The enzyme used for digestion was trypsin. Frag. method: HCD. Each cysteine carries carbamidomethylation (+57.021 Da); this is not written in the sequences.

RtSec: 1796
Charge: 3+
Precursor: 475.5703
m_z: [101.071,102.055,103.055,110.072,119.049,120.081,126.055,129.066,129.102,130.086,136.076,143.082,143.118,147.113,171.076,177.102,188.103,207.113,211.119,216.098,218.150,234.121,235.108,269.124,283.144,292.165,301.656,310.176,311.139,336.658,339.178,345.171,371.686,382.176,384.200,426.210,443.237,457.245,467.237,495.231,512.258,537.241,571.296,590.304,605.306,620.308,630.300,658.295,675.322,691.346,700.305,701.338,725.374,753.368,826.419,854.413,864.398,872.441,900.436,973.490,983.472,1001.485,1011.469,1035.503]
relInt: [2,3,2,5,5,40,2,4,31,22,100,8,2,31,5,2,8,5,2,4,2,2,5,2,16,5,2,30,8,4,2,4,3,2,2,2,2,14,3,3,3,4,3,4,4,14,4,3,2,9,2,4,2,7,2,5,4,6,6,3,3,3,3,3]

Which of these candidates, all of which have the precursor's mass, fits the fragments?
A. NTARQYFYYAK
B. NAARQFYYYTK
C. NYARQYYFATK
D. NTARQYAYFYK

Best fit: D
The b and y ions that match come to 8 for A, 4 for B, 1 for C and 10 for D.

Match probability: 99%
Peak assignments: 147.113: y1, 310.176: y2, 457.245: y3, 620.308: y4, 691.346: y5, 854.413: y6, 605.306: y9++, 216.098: b2, 443.237: b4, 571.296: b5, 129.102: y1-H2O, 130.086: y1-NH3, 292.165: y2-H2O, 269.124: b3-H2O, 426.210: b4-NH3, 188.103: a2, 207.113: int(YA-CO), 235.108: int(YA), 283.144: int(YF-CO), 311.139: int(YF), 382.176: int(AYF), 101.071: immonium Q, 120.081: immonium F, 136.076: immonium Y